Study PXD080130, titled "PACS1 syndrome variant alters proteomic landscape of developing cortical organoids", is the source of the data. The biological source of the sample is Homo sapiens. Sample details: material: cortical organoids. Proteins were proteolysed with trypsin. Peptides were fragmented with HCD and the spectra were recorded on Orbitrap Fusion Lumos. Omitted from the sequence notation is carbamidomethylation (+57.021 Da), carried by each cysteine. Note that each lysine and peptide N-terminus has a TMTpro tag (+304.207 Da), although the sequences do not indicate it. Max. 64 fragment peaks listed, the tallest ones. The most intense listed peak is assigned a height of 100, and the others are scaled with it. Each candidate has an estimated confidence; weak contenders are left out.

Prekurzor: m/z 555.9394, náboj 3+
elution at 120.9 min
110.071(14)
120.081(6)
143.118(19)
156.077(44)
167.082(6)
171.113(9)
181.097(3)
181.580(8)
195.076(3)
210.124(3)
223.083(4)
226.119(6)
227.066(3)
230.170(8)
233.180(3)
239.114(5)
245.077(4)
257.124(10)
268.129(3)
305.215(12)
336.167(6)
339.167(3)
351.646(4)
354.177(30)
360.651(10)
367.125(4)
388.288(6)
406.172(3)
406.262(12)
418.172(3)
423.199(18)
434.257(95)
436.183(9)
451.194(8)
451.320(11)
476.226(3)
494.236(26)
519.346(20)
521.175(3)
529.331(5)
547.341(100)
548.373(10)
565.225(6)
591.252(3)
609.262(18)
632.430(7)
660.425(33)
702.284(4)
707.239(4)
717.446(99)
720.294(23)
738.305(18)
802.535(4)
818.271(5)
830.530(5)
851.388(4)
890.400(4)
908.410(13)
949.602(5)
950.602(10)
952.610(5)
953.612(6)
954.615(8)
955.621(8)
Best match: ELLGLEDAS[Phospho]PTH
Posterior probability: 99%
Bond coverage: 10 of 11
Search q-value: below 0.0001
From protein: PiggyBac transposable element-derived protein 5 (PGBD5, Q8N414)
Location: 513-524
Peak annotations: 110.071 immonium H, 143.118 int. LG-CO, 156.077 y1+, 171.113 int. LG, 227.066 int. ED-H2O, 239.114 y2-H2O+, 245.077 int. ED, 257.124 y2+, 305.215 cleaved tag, 336.167 y3-H2O+, 354.177 y3+, 406.262 a1+, 423.199 y4-H3PO4+, 434.257 b1+, 494.236 y5-H3PO4+, 519.346 a2+, 521.175 y4+, 529.331 b2-H2O+, 547.341 b2+, 609.262 y6-H3PO4+, 632.430 a3+, 660.425 b3+, 707.239 y6+, 717.446 b4+, 738.305 y7-H3PO4+, 802.535 a5+, 818.271 y7-H2O+, 830.530 b5+, 851.388 y8-H3PO4+, 908.410 y9-H3PO4+